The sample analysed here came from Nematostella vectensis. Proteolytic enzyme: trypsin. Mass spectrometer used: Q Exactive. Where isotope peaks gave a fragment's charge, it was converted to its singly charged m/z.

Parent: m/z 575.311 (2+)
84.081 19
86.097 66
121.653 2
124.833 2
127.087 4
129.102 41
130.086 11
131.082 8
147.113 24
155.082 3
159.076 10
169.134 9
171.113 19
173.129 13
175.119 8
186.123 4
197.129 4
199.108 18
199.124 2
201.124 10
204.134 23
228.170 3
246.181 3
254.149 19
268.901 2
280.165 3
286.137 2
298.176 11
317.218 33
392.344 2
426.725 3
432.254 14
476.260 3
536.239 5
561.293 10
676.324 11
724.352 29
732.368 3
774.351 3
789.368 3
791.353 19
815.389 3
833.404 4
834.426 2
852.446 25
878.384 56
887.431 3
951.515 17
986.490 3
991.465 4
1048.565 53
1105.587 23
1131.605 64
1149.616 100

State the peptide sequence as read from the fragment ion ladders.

The precursor ion at m/z 575.311 carries charge 2+, so its neutral mass is 1148.607 Da.

With water plus a proton (19.018) as the starting point, the y ladder from the C-terminus reads:
y1 147.113: +128.095 = K
y2 204.134: +57.021 = G
y3 317.218: +113.084 = L/I
y5 561.293: +244.075 = maybe D + E, or M(+15.99) + P; order not shown
y6 724.352: +163.059 = Y
y7 852.446: +128.094 = K
y8 951.515: +99.069 = V
y9 1048.565: +97.050 = P
MH+ - last y ion: 101.05 = T

b ladder (N-terminus first), start = proton (1.007):
b2 199.108: +198.101 = maybe P + T; order not shown
b3 298.176: +99.068 = V
b(n) 833.404: +535.228 = a gap that this step does not resolve
From the final b ion to the whole peptide (MH+ minus water): 298.20 = a gap that this step does not resolve

Putting the steps together: TPVKY[244.075 Da]LGK. This is not a full sequence. L stands for leucine or isoleucine, which have the same mass.

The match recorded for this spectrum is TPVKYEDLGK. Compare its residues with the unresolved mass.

- ED: calculated 244.070, observed 244.075
The whole peptide comes to 1148.608 Da, against 1148.607 measured.

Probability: 99%
Peak labels: 84.08 = imm(K-NH3), 86.10 = imm(L/I), 129.10 = y1-H2O, 130.09 = y1-NH3, 147.11 = y1, 169.13 = int PV-CO, 171.11 = a2, 186.12 = y2-H2O, 197.13 = int PV, 199.11 = b2, 204.13 = y2, 228.17 = int VK, 280.17 = b3-H2O, 286.14 = int DLG, 298.18 = b3, 317.22 = y3, 426.73 = y7(2+), 476.26 = y8(2+), 536.24 = int KYED, 561.29 = y5, 724.35 = y6, 815.39 = b7-H2O, 833.40 = b7, 834.43 = y7-H2O, 852.45 = y7, 951.52 = y8, 986.49 = b9-NH3, 1048.57 = y9, 1149.62 = precursor